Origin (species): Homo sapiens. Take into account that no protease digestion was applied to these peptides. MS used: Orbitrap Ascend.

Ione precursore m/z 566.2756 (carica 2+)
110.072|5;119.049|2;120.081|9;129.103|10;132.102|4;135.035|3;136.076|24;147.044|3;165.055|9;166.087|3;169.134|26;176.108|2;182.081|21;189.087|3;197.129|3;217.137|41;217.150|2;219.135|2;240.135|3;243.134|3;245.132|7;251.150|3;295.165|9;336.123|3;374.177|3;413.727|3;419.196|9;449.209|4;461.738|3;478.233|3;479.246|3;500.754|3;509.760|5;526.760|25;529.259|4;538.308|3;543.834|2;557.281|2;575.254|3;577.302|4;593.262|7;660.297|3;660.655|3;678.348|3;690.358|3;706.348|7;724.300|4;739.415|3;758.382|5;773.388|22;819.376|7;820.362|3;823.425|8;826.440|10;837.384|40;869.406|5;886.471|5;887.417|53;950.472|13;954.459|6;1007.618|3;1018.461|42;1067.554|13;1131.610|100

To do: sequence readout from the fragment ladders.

Given a precursor m/z of 566.2756 and a charge of 2+, the neutral mass equals 1130.537 Da.

In the y series, reading runs from the C-terminus and begins at water plus a proton (19.018):
y1 182.081: +163.063 = Y
y2 295.165: +113.084 = L/I
y 758.382: +463.217 = a gap, left open
y 887.417: +129.035 = E
y 1018.461: +131.044 = M
MH+ exceeds the last y ion by 113.08, corresponding to L/I

b series, read from the N-terminus, starting from a proton (1.007):
b2 245.132: +244.125 = a gap, perhaps F + P, or L/I + M
b3 374.177: +129.045 = E
b 690.358: +316.181 = a gap, left open
b 837.384: +147.026 = M(+15.99)
b 950.472: +113.088 = L/I
From the final b ion to the whole peptide (MH+ minus water): 163.06 = Y

Result: LME[316.181 Da]M(+15.99)LY, incomplete where a mass is shown. I and L are not distinguished.

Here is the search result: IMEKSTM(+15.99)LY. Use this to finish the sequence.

KST weighs 316.175, for the gap of 316.181.
The peptide's calculated mass is 1130.535 Da.

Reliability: 0.99
Fragment ions:
887.42 y(7)
1018.46 y(8)
217.14 a(2)
837.38 b(7)
136.08 immonium Y
773.39 b(7)-CH4SO
182.08 y(1)
950.47 b(8)
419.20 b(7)²⁺
295.17 y(2)
823.43 y(7)-CH4SO
245.13 b(2)
819.38 b(7)-H2O
954.46 y(8)-CH4SO
758.38 y(6)
886.47 b(8)-CH4SO
869.41 y(7)-H2O
449.21 int. STM(+15.99)L
820.36 b(7)-NH3
374.18 b(3)
690.36 b(6)
189.09 int. ST
336.12 int. STM(+15.99)